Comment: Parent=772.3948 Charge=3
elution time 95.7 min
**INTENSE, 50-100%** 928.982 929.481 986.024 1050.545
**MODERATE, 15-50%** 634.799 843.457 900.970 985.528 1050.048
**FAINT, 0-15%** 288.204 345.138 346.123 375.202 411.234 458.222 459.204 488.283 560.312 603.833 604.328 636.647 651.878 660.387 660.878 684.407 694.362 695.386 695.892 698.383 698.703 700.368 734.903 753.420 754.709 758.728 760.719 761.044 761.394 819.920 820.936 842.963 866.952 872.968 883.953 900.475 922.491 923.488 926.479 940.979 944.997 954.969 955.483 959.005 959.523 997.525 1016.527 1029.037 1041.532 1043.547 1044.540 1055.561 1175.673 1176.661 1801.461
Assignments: 288.204 = y2 +LR; 488.283 = y4 +AE; 684.407 = y6 +PV; 411.234 = y7++ +H; 560.312 = y10++ +QLG; 603.833 = y11++ +S; 695.892 = y13++ +AL; 842.963 = y15++ +FF; 900.475 = y16++ +D; 928.982 = y17++ +G; 985.528 = y18++ +L; 1050.048 = y19++ +Q(+0.98); 700.368 = y19+++; 345.138 = b3 +SQQ(+0.98); 458.222 = b4 +L; 1041.532 = y19-NH3++; 843.457 = y15++ iso1; 900.970 = y16++ iso1; 929.481 = y17++ iso1; 986.024 = y18++ iso1; 1050.545 = y19++ iso1
Ranked matches: {"SQQ(+0.98)LGDFFALSQLGHPVAELR as its M+1 isotope": "toss-up, 60%", "SQ(+0.98)Q(+0.98)LGDFFALSQLGHPVAELR": "long shot, 20%"}
The 1 Da shift has two readings: isotope or deamidation.

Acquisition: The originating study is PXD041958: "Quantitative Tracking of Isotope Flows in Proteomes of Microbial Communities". Digestion of the proteins employed trypsin. For these measurements the instrument was LTQ Orbitrap Velos and fragmentation was done by CID.